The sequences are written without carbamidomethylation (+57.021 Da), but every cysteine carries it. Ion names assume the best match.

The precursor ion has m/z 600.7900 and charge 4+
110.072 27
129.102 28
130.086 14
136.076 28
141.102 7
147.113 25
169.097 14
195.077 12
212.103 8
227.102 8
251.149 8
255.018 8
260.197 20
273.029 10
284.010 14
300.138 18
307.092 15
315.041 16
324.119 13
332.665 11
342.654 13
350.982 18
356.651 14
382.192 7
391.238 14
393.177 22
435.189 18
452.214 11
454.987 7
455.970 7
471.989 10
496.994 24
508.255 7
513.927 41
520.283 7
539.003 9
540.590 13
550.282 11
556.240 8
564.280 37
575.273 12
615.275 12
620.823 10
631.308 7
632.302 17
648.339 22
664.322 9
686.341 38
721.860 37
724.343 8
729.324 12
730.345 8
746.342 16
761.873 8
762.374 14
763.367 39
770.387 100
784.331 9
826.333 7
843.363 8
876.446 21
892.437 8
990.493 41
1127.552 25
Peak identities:
y1	147.11
y2	260.20
y3	391.24
y4	520.28
y5	648.34
y6	763.37
y7	876.45
y8	990.49
y9	1127.55
y9^2+	564.28
y10^2+	620.82
y11^2+	686.34
y12^2+	721.86
y13^2+	770.39
y13^3+	513.93
y18^3+	730.35
b2	212.10
b5	632.30
b6	746.34
y1-18	129.10
y1-17	130.09
y5-17	631.31
y13-17^2+	761.87
b2-17	195.08
b3-17	324.12
b4-17	452.21
b5-17	615.28
b6-17	729.32
b7-18	843.36
internal PA-28	141.10
internal PA	169.10
internal PE	227.10
internal LH	251.15
internal PAM	300.14
internal MLH	382.19
internal PAMLH	550.28
internal PAMLHN	664.32
Imm-H	110.07
Imm-Y	136.08
y13-17^2+ isotope	762.37
Best hit: NPEKYNN[Deamidated]PAMLHNIDQEMLK (80%) / NPEKYNNPAMLHNIDQEMLK isolated at M+1 (10%) / NPEKYN[Deamidated]NPAMLHNIDQEMLK (10%)
Taxon: Homo sapiens; Neutral mass: 2399.131 Da

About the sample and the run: Source organism: Homo sapiens. The data were collected using HCD fragmentation.